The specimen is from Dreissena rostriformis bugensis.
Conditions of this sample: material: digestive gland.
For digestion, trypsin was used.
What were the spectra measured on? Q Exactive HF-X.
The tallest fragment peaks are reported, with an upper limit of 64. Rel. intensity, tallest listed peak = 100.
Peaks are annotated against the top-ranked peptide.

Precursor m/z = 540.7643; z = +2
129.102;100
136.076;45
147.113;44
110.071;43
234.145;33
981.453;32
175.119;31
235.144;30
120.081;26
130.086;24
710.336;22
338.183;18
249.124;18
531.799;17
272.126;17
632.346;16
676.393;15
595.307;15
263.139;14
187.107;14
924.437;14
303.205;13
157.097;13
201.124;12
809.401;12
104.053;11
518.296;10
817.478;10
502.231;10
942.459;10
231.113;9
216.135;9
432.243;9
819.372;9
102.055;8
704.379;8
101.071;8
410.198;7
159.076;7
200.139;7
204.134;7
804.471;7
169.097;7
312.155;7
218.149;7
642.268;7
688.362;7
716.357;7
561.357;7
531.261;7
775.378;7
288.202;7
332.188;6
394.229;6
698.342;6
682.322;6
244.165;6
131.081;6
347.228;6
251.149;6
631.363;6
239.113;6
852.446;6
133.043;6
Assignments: y1 +K (147.113), y3 +GV (303.205), y4 +E (432.243), y5 +Y (595.307), y6 +D (710.336), y7 +V (809.401), y8 +D (924.437), y9 +G (981.453), b2 +VG (157.097), b3 +D (272.126), y1-NH3 (130.086), a2 (129.102), Imm-E (102.055), Imm-Y (136.076)
Best candidate: VGDVDYEGVK
Certainty: 99%
Modified residues: none; Bond coverage: 8 of 9; Protein match: C-1-tetrahydrofolate synthase, cytoplasmic (DPMN_089028, A0A9D4KVM2); Position in protein: 173-182; Cleavage: one end was not made by the enzyme; Order taken from the database: G8-V9